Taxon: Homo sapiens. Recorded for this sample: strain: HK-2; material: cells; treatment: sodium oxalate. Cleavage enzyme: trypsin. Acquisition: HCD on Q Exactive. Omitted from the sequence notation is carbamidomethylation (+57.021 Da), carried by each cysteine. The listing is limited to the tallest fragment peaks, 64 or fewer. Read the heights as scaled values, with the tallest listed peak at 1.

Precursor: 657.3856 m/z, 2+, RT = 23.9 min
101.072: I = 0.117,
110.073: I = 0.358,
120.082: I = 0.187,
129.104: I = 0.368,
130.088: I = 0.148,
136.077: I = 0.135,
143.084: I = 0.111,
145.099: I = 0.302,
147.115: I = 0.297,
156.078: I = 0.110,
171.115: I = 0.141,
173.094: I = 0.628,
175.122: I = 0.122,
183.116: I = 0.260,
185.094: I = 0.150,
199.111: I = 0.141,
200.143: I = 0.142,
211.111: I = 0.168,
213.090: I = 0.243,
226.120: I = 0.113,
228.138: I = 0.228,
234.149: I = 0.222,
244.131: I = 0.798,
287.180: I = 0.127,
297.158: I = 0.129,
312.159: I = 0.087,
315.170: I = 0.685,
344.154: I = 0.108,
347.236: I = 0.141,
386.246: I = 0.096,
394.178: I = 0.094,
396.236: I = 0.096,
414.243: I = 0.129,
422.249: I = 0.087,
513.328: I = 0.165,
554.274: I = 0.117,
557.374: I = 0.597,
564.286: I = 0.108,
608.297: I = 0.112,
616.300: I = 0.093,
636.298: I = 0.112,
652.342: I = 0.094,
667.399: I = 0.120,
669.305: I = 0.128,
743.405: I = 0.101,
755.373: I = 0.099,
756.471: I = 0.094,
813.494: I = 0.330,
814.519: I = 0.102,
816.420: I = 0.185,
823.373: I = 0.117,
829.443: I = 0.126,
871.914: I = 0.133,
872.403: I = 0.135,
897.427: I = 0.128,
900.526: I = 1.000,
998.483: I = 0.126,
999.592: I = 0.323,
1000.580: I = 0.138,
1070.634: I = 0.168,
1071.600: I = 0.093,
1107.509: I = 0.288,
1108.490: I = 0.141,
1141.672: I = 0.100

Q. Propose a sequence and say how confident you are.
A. TAAAVSGAQPILSK
Probability: 99%

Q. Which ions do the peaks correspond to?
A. 101.072 is Imm-Q, 129.104 is y1-H2O, 130.088 is y1-NH3, 143.084 is internal AA, 145.099 is a2, 147.115 is y1, 171.115 is internal AV, 173.094 is b2, 226.120 is b3-H2O, 234.149 is y2, 244.131 is b3, 297.158 is b4-H2O, 315.170 is b4, 347.236 is y3, 386.246 is a5, 414.243 is b5, 557.374 is y5, 756.471 is y7, 813.494 is y8, 900.526 is y9, 999.592 is y10, 1070.634 is y11, 1141.672 is y12

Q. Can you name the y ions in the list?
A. y1, y2, y3, y5, y7, y8, y9, y10, y11 and y12.

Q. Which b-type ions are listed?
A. b2, b3, b4 and b5.

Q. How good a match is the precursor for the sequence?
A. Calc. m/z 657.3748, error +16.4 ppm.

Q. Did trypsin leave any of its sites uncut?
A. No, none.